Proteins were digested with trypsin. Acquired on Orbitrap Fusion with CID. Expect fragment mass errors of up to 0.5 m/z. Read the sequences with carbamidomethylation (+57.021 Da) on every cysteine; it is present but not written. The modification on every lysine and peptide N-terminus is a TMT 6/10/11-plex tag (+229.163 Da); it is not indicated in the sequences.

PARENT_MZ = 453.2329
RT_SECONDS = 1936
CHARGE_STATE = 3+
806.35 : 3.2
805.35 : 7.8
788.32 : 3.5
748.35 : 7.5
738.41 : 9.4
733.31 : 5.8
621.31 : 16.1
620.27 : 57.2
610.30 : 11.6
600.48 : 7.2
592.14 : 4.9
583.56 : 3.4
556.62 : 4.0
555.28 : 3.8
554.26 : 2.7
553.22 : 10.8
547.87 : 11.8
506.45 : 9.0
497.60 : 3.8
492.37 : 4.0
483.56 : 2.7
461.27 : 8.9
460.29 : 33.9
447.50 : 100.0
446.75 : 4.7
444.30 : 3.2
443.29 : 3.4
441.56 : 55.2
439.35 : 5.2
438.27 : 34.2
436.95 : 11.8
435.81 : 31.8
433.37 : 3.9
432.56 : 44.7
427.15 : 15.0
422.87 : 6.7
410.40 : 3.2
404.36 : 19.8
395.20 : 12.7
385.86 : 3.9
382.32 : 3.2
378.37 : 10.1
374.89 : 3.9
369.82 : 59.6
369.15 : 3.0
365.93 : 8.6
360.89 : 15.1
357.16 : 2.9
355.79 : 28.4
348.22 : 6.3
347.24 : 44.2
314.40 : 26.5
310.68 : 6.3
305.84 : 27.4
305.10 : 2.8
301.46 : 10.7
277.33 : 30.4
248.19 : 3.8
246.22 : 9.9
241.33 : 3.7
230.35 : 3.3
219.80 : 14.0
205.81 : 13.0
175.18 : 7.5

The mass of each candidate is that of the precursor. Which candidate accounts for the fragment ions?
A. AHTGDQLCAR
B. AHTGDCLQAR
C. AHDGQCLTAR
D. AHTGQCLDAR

C, which is AHDGQCLTAR. b and y ions matched in the spectrum: 10 for A, 12 for B, 22 for C and 10 for D.

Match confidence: high
Assigned peaks:
- 175.18: y(1)
- 246.22: y(2)
- 347.24: y(3)
- 460.29: y(4)
- 620.27: y(5)
- 310.68: y(5)^2
- 748.35: y(6)
- 374.89: y(6)^2
- 805.35: y(7)
- 438.27: b(2)
- 219.80: b(2)^2
- 553.22: b(3)
- 277.33: b(3)^2
- 610.30: b(4)
- 305.84: b(4)^2
- 738.41: b(5)
- 369.82: b(5)^2
- 506.45: b(7)^2
- 443.29: y(4)-17
- 365.93: y(6)-18^2
- 360.89: b(5)-18^2
- 547.87: b(8)-18^2
- 447.50: parent-18^3
- 439.35: b(2) isotope
- 461.27: y(4) isotope
- 554.26: b(3) isotope
- 621.31: y(5) isotope
- 806.35: y(7) isotope